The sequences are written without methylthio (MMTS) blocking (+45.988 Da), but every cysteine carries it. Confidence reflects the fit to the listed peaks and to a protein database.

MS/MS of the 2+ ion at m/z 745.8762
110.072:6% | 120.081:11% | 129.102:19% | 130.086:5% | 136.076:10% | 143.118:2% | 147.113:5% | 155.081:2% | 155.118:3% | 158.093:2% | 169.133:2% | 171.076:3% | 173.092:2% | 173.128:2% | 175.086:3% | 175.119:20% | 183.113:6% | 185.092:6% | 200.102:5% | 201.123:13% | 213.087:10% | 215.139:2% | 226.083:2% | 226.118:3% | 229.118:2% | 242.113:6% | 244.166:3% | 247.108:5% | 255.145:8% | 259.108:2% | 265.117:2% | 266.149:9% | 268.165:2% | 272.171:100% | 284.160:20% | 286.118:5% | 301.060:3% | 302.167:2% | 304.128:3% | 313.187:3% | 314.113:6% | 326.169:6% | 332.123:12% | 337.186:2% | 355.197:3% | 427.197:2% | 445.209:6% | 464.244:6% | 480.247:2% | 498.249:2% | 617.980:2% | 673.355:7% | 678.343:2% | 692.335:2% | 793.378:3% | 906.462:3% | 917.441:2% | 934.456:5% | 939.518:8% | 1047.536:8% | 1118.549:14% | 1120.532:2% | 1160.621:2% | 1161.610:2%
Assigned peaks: y1 at 175.119, y2 at 272.171, y6 at 692.335, y7 at 793.378, y8 at 906.462, y10 at 1118.549, b2 at 201.123, b3 at 302.167, y1-NH3 at 158.093, y2-NH3 at 255.145, b2-H2O at 183.113, b3-H2O at 284.160, b4-H2O at 355.197, a2 at 173.128, internal-TA-H2O at 155.081, internal-TA at 173.092, internal-PD-CO at 185.092, internal-PD at 213.087, internal-LT at 215.139, internal-DL at 229.118, internal-PDL at 326.169, imm. F at 120.081
Match: LSTAPDLTAFSDPR [very strong, 99%]
Modifications: none; Bonds covered: 8 of 13; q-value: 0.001; Residues the ladder does not order: L1-S2, P5-D6, A9-D12

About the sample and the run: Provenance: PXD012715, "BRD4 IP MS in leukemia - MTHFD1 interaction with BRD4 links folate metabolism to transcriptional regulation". Species of origin: Homo sapiens. Digestion enzyme: trypsin. Peptides were fragmented with HCD and the spectra were recorded on Q Exactive.